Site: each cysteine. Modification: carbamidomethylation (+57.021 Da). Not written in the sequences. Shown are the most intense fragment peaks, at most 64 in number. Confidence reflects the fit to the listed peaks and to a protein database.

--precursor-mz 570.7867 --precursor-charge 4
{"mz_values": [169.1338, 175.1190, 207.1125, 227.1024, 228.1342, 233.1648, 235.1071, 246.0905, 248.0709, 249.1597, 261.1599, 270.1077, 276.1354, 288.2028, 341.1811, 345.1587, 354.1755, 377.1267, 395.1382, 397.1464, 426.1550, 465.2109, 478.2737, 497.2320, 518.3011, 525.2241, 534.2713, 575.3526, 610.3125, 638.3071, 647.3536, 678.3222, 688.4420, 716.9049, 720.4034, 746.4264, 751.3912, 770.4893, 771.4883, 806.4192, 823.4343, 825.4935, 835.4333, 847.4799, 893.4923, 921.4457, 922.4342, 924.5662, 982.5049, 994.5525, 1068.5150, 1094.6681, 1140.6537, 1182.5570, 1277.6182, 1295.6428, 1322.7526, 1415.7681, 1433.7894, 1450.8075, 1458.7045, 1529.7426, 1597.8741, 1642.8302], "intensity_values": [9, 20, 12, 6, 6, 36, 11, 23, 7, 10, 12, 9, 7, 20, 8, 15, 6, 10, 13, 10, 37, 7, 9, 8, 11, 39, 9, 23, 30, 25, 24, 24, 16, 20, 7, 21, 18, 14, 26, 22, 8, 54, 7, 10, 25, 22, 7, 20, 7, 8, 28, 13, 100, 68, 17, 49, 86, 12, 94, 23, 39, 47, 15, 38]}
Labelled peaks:
y9 1182.5570
y10 1295.6428
y12 1529.7426
b4 525.2241
y11 1458.7045
y13 1642.8302
b3 426.1550
a5 610.3125
y8 1068.5150
b5 638.3071
y5 678.3222
y6 806.4192
y7 921.4457
y1 175.1190
y2 288.2028
b6 751.3912
int QHVI 478.2737
a4 497.2320
Assignment: CQHVILAYLNFDKCTELR
Match probability: 0.99
Modifications: only the fixed ones; Chemical formula: C100H158N28O29S2; Theoretical neutral mass: 2279.1191 Da; Precursor mass error: -0.6 ppm; Backbone bonds with an ion: 13 of 17; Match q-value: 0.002; Species: Nematostella vectensis; Observed mass: 2279.118 Da; Peptide ends: one end was not made by the enzyme; Order taken from the database: C1-H3, C14-E16

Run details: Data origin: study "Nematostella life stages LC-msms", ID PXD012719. The sample originates from Nematostella vectensis. Proteins were cut into peptides with trypsin. What were the spectra measured on? Q Exactive. Fragment peaks have been charge-reduced to 1+ wherever their charge could be determined.